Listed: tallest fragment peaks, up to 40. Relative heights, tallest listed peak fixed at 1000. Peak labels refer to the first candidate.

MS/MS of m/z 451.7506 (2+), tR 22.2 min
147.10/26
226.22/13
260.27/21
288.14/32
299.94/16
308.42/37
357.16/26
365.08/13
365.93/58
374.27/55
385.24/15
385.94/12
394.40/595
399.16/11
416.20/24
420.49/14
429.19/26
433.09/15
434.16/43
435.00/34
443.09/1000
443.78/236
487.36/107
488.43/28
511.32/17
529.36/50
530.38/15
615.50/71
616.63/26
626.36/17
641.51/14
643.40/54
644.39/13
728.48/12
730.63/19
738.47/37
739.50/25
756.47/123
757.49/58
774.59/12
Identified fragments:
- y1, 147.10
- y2, 260.27
- y3, 374.27
- y4, 487.36
- y5, 615.50
- y5 2+, 308.42
- y6 2+, 365.93
- y7 2+, 394.40
- b3, 288.14
- b4, 416.20
- b5, 529.36
- b6, 643.40
- b7, 756.47
- b7-H2O, 738.47
- precursor-H2O 2+, 443.09
- y4 isotope, 488.43
- b5 isotope, 530.38
- y5 isotope, 616.63
- b6 isotope, 644.39
- b7 isotope, 757.49
Ranking:
#1 N[+0.9840]GDKINIK (very strong)
Modified residues: deamidation on N1
Theoretical neutral mass: 901.4869 Da
Error: -0.3 ppm
Cleavages seen: 7 of 7
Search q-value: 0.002
Residues whose order the peaks leave open: none

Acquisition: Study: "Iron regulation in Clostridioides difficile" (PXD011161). The biological source of the sample is Clostridioides difficile 050-P50-2011. Recorded for this sample: material: cells (cytoplasmic proteome); genotype: wild type; treatment: low iron; dose: 0.2 µM iron; time: exponential growth phase; medium: Clostridium difficile minimal medium (CDMM). The protease here was trypsin. Fragmentation was carried out by CID, with LTQ Orbitrap Elite as the instrument. Expect fragment mass errors of up to 0.5 m/z.